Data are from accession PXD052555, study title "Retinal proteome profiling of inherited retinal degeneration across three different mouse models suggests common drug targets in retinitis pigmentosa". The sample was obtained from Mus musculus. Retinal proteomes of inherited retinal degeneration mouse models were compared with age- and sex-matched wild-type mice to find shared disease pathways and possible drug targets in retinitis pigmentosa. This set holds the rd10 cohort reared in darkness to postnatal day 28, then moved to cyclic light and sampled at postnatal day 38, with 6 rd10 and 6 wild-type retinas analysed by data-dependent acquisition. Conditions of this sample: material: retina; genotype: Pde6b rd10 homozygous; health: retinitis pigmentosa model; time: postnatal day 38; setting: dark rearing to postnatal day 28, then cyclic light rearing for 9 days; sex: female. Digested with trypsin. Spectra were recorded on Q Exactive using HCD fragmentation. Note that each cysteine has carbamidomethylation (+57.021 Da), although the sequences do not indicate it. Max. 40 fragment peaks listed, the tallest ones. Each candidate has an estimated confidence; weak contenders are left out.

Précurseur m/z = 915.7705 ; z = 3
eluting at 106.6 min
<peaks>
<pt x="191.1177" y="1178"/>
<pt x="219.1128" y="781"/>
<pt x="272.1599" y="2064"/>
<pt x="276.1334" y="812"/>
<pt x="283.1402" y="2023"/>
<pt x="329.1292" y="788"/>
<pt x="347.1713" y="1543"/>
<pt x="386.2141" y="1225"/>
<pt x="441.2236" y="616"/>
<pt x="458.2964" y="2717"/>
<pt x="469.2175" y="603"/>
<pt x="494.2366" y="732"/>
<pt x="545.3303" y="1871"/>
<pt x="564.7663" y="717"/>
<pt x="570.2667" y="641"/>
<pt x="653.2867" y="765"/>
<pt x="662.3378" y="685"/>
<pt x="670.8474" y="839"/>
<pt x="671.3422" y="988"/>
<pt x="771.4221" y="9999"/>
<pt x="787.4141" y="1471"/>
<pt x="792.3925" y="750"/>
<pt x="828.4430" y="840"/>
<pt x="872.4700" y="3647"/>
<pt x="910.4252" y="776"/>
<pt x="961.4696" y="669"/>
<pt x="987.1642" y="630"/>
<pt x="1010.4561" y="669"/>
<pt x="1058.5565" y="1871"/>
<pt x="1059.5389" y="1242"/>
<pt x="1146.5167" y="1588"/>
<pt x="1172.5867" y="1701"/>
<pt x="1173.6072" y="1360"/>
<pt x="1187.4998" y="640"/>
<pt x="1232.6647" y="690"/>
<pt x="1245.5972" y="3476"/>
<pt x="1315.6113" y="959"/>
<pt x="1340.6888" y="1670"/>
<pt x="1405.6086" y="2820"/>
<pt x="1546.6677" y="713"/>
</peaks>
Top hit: AFQFVETHGEVCPANWTPESPTIK, probability 99%
Mods: only the fixed ones
Molecular formula: C124H181N31O38S
Share of listed intensity explained: 73%
Bond coverage: 12 of 23
Order not fixed by the main ion series: A1-F2, V5-E10, P13-A14, P18-E19, P21-K24
Peak labels:
y4: 458.2964
y5: 545.3303
y7: 771.4221
y7²⁺: 386.2141
y8: 872.4700
y9: 1058.5565
y10: 1172.5867
y12: 1340.6888
y12²⁺: 670.8474
b2: 219.1128
b3: 347.1713
b4: 494.2366
b10: 1146.5167
b11: 1245.5972
b12: 1405.6086
y12-NH3²⁺: 662.3378
b10-H2O²⁺: 564.7663
a2: 191.1177
int(FQ): 276.1334
int(PAN): 283.1402
int(CPA): 329.1292
int(PANW): 469.2175
int(PANWT): 570.2667